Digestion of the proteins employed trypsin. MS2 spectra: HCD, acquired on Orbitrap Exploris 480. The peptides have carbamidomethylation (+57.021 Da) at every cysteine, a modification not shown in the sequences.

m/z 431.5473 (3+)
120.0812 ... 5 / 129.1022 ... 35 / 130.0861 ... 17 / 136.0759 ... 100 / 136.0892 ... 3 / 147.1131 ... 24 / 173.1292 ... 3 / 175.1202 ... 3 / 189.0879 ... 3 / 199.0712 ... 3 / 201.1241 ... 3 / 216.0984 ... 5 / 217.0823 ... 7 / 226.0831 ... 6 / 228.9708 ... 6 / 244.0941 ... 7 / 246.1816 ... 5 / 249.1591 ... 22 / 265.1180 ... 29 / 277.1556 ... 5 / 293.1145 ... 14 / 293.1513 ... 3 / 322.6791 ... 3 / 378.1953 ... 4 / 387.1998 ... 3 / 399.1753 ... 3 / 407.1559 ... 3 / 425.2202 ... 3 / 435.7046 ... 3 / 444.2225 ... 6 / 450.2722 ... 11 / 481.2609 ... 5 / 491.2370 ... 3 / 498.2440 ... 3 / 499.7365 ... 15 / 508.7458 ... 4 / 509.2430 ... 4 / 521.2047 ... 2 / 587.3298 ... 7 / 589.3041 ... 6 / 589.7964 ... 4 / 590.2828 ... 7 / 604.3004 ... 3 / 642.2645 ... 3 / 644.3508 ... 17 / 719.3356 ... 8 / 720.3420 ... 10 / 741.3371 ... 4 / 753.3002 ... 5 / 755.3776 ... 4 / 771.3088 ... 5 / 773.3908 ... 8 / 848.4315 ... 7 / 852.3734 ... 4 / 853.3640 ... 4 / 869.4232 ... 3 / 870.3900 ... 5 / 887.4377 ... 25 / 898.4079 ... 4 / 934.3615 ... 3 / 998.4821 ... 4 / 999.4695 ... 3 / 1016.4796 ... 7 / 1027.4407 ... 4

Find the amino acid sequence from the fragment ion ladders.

The precursor at m/z 431.5473, charge 3+, has a neutral mass of 1291.620 Da.

y series, reading in from the C-terminus, initial value water plus a proton (19.018):
y1 147.1131: +128.0953 = K
y2 246.1816: +99.0685 = V
y4 450.2722: +204.0906 = a gap that may be F + G (this step gives no order)
y5 587.3298: +137.0576 = H
y6 644.3508: +57.0210 = G
y7 773.3908: +129.0400 = E
y8 887.4377: +114.0469 = N
y9 1016.4796: +129.0419 = E
Delta mass, final y ion to intact peptide (MH+): 276.15 = a gap that may be L/I + Y (this step gives no order)

Reading, N- to C-terminus: (276.15 Da)ENEGH(204.0906 Da)VK (unresolved stretches are given as masses).

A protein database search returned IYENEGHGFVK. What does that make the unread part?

276.15: IY, 276.147 by calculation
204.0906: GF, 204.090 by calculation
Total: 1291.620 Da calculated, 1291.620 Da from the precursor.

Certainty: very high
Peak assignments:
- 136.0759: immonium Y
- 129.1022: y1-H2O
- 265.1180: YE-CO internal
- 887.4377: y8
- 147.1131: y1
- 249.1591: a2
- 130.0861: y1-NH3
- 644.3508: y6
- 499.7365: y9-H2O 2+
- 293.1145: YE internal
- 450.2722: y4
- 773.3908: y7
- 587.3298: y5
- 590.2828: y10 2+
- 244.0941: EN internal
- 1016.4796: y9
- 444.2225: y8 2+
- 226.0831: EN-H2O internal
- 120.0812: immonium F
- 246.1816: y2
- 277.1556: b2
- 216.0984: EN-CO internal
- 755.3776: y7-H2O
- 509.2430: y9 2+ isotope
- 508.7458: y9 2+
- 322.6791: y6 2+
- 407.1559: YEN internal
- 435.7046: y8-NH3 2+
- 869.4232: y8-H2O
- 387.1998: y7 2+
- 399.1753: GHGF internal